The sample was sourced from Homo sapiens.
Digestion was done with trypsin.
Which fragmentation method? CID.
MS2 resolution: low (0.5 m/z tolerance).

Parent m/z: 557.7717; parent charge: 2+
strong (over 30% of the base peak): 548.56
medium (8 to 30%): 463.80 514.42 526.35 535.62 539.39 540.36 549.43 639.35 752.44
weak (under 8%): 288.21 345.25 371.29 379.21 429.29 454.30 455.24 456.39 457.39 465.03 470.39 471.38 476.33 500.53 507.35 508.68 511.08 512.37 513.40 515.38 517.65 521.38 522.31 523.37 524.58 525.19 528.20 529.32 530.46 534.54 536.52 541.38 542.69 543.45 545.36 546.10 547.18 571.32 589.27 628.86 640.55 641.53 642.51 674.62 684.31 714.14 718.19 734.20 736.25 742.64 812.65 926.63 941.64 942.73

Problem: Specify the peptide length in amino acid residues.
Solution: 9 residues in total.

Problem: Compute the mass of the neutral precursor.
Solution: Using (m/z − 1.00728) × 2, the mass is 1113.529 Da.

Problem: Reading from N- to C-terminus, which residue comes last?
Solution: Arginine, symbol R.

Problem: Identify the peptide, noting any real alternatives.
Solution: TSC[Propionamide]LLFM[Oxidation]GR
Confidence in the match: highly likely
Competing matches: none

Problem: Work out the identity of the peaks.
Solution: 548.56: precursor-H2O++; 526.35: y4+; 463.80: y7++; 639.35: y5+; 752.44: y6+; 571.32: b5-H2O+; 589.27: b5+; 379.21: y3+; 476.33: b4+